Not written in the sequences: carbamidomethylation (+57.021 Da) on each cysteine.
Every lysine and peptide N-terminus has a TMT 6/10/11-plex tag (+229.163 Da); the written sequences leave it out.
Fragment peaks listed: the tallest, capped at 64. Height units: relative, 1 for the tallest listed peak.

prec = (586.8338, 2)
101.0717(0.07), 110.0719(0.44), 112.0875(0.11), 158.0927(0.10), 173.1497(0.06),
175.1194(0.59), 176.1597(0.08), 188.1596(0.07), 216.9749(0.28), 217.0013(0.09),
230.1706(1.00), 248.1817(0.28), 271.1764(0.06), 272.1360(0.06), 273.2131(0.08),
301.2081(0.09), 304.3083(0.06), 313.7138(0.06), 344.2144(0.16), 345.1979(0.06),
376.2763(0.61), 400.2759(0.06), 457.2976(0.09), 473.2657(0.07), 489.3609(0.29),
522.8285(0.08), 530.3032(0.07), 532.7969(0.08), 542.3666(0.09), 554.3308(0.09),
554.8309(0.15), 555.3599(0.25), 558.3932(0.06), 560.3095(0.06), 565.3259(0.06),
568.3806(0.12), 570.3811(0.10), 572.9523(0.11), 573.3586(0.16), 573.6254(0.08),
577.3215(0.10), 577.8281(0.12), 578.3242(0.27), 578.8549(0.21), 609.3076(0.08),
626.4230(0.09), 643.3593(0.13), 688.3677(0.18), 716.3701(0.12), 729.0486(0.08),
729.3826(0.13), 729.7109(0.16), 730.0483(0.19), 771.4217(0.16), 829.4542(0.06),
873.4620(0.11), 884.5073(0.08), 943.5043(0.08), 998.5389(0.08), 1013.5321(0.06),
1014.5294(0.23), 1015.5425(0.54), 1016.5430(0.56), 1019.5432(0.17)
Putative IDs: {"NIGEQLNR": "almost certain"}
Modified residues: only the fixed ones
Calculated monoisotopic mass: 1171.6512 Da
Explained intensity: 30%
Backbone bonds with an ion: 6 of 7
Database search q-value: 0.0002
Protein match: TRAF family member-associated NFKB activator (Tank, A0A8I6AIS2)
Protein positions: 4-11
Order taken from the database: G3-E4
Fragment matches: 101.0717 [imm. Q] | 112.0875 [imm. R-17] | 158.0927 [y1-17] | 175.1194 [y1] | 230.1706 [cleaved tag] | 272.1360 [y2-17] | 344.2144 [b1] | 457.2976 [b2] | 530.3032 [y4] | 577.8281 [prec-18(2+)] | 578.3242 [prec-17(2+)] | 643.3593 [b4] | 716.3701 [y6] | 771.4217 [b5] | 829.4542 [y7] | 884.5073 [b6]

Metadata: Biological source: Rattus norvegicus. Recorded for this sample: material: adenohypophysis; multiplexed conditions: negative control and GnRH (gonadorelin) treated. Cleaved with trypsin. MS/MS on Q Exactive HF, fragmentation by HCD.